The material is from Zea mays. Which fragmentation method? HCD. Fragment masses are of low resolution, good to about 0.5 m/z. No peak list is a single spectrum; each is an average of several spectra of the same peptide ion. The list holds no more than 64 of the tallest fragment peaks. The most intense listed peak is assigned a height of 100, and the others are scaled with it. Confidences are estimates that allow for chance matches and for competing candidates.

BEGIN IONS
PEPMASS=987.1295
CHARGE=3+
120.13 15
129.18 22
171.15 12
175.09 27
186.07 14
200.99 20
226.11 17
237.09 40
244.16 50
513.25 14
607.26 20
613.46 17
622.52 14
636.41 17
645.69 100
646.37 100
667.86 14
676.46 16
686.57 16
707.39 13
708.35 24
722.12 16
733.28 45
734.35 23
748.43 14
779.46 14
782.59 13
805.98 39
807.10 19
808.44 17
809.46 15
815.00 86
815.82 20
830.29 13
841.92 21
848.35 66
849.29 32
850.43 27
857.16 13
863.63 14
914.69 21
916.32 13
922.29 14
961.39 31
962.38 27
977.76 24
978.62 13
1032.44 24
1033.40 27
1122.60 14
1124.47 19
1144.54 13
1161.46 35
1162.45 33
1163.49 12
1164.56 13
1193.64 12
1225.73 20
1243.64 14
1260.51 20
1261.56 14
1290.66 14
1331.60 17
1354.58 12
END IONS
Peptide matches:
1) RFGFVTM[Oxidation]STAEEANAAVEALN[Deamidated]GTEVGDR | almost certain, 99%
Modifications: oxidation on M7 and deamidation on N21
Elemental formula: C124H195N35O47S
Intensity explained: 37%
Backbone bonds with an ion: 12 of 27
Identified fragments:
815.00  b15++
848.35  y8
733.28  y7
805.98  b15-H2O++
1161.46  y11
849.29  y8 iso1
961.39  y9
175.09  y1
708.35  b6
1032.44  y10
734.35  y7 iso1
607.26  b5
1260.51  y12
1331.60  y13
120.13  imm F
779.46  b14++
1261.56  y12 iso1
622.52  b11++
830.29  y8-H2O
1354.58  b12-H2O